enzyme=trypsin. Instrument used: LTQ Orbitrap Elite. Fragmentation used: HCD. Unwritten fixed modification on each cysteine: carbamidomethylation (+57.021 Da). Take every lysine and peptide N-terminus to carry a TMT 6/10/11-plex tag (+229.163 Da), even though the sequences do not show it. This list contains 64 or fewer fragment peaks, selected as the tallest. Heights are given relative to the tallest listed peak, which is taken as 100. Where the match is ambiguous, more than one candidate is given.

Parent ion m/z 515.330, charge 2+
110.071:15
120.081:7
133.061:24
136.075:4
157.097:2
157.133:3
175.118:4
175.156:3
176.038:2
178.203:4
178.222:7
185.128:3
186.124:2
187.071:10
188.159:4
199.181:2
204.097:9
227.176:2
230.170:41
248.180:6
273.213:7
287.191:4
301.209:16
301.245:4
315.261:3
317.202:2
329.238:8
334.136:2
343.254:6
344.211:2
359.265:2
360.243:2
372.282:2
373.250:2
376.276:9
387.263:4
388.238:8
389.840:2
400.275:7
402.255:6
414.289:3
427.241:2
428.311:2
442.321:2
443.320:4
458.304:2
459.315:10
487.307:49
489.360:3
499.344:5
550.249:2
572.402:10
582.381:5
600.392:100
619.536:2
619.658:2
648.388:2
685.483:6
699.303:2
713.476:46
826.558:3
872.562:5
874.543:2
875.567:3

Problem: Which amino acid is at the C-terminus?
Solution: Asparagine (N).

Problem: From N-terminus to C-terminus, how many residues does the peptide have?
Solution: Residue count: 8.

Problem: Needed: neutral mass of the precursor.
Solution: 1028.645 Da, the result of (m/z minus 1.00728) times 2.

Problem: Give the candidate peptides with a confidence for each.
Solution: GTVIIIAN
Confidence in the match: very high
Not ruled out: none in contention

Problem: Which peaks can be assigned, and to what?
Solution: 133.061 [y1], 157.133 [internal IA-CO], 185.128 [internal IA], 187.071 [y2-NH3], 199.181 [internal II-CO], 204.097 [y2], 227.176 [internal II], 230.170 [whole tag], 287.191 [b1], 360.243 [a2], 388.238 [b2], 459.315 [a3], 487.307 [b3], 582.381 [b4-H2O], 600.392 [b4], 685.483 [a5], 713.476 [b5], 826.558 [b6]

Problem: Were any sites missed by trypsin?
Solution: None present.

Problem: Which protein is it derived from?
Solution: UTP--glucose-1-phosphate uridylyltransferase (Ugp2, Q91ZJ5), residues 474 to 481.